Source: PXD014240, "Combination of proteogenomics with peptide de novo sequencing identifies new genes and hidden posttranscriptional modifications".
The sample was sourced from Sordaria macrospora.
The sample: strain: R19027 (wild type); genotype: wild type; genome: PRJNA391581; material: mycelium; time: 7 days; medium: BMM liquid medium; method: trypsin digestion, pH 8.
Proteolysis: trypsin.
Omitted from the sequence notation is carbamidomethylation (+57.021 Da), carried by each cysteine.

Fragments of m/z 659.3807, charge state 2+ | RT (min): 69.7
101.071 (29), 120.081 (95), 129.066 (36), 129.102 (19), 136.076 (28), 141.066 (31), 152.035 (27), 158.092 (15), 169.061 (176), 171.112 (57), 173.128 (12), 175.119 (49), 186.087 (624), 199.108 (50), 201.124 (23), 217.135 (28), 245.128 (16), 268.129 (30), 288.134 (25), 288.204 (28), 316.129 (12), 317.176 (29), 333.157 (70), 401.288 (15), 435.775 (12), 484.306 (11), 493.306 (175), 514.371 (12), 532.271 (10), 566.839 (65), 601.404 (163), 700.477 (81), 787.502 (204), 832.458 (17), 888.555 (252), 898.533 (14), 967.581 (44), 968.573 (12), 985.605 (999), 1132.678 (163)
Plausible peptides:
  GQFPTSVSLILR (0.99)
Modifications: none | Monoisotopic mass: 1316.7452 Da | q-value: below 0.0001 | Taxon: Sordaria macrospora | Order taken from the database: G1-Q2
Peaks accounted for: 175.119 [y1+ +R], 288.204 [y2+ +L], 401.288 [y3+ +I], 514.371 [y4+ +L], 601.404 [y5+ +S], 700.477 [y6+ +V], 787.502 [y7+ +S], 888.555 [y8+ +T], 985.605 [y9+ +P], 493.306 [y9++], 1132.678 [y10+ +F], 566.839 [y10++], 186.087 [b2+ +GQ], 333.157 [b3+ +F], 435.775 [y8-H2O++], 968.573 [y9-NH3+], 484.306 [y9-H2O++], 169.061 [b2-NH3+], 316.129 [b3-NH3+], 158.092 [a2+], 171.112 [internal-PT-CO], 173.128 [internal-SL-CO], 199.108 [internal-PT], 201.124 [internal-SL], 217.135 [internal-FP-CO], 245.128 [internal-FP], 101.071 [Imm-Q], 120.081 [Imm-F]